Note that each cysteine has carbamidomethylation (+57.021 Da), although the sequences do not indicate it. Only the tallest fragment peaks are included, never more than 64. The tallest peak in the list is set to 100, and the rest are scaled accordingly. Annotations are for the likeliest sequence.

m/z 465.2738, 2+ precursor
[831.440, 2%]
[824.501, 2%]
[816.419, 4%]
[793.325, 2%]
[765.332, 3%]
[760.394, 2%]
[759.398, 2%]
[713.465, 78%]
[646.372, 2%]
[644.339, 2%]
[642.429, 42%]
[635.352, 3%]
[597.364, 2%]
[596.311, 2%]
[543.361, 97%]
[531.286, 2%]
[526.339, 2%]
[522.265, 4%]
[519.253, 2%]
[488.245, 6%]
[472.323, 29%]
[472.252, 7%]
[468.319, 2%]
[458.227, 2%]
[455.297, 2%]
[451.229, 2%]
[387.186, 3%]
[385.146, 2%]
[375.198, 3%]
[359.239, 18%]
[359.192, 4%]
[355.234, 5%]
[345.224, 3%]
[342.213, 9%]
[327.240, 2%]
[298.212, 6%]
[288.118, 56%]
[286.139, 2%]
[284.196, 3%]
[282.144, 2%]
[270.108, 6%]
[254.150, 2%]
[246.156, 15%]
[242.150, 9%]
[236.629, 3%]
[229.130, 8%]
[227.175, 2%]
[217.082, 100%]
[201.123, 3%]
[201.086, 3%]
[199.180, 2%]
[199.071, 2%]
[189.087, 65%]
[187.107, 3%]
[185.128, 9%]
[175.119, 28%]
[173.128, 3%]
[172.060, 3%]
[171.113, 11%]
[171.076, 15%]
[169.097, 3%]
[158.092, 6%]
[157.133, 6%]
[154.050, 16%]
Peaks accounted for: y1-NH3 = 158.092, internal AV = 171.113, y1 = 175.119, a2 = 189.087, b2-H2O = 199.071, internal IL-CO = 199.180, internal EA = 201.086, b2 = 217.082, internal IL = 227.175, y2-NH3 = 229.130, internal AVA = 242.150, y2 = 246.156, b3-H2O = 270.108, internal VAI = 284.196, b3 = 288.118, internal AIL = 298.212, y3-NH3 = 342.213, internal AVAI = 355.234, a4 = 359.192, y3 = 359.239, b4 = 387.186, y4-NH3 = 455.297, b5 = 458.227, y4 = 472.323, y5-NH3 = 526.339, y5 = 543.361, y6 = 642.429, y7 = 713.465, y8-H2O = 824.501
Candidate peptides: {"SEAVAILAR": 0.99}
PTMs: none; Chemical formula: C40H72N12O13; Calculated mass: 928.5342 Da; Cleavages seen: 7 of 8; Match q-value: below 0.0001; Protein: Cupin type-2 domain-containing protein (SPO1784, Q5LSI4); Residues: 108-116; Taxon: Ruegeria pomeroyi; Stretches of unproven order: S1-E2
Likely also present: ALEHAILTAPEAR, 3+, precursor 464.59. Ions: b2 = 185.128, y3 = 375.198, b4 = 451.229, y4 = 472.252, b5 = 522.265, b6 = 635.352, y6 = 644.339

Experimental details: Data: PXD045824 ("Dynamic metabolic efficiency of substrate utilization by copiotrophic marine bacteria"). Species in the dataset: Alteromonas macleodii and Ruegeria pomeroyi DSS-3. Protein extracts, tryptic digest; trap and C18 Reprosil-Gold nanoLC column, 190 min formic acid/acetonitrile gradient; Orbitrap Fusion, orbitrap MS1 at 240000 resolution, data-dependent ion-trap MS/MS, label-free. Conditions of this sample: strain: DSS-3; material: cells; medium: acetate. Proteins were subjected to digestion with trypsin. These spectra were measured on Orbitrap Fusion.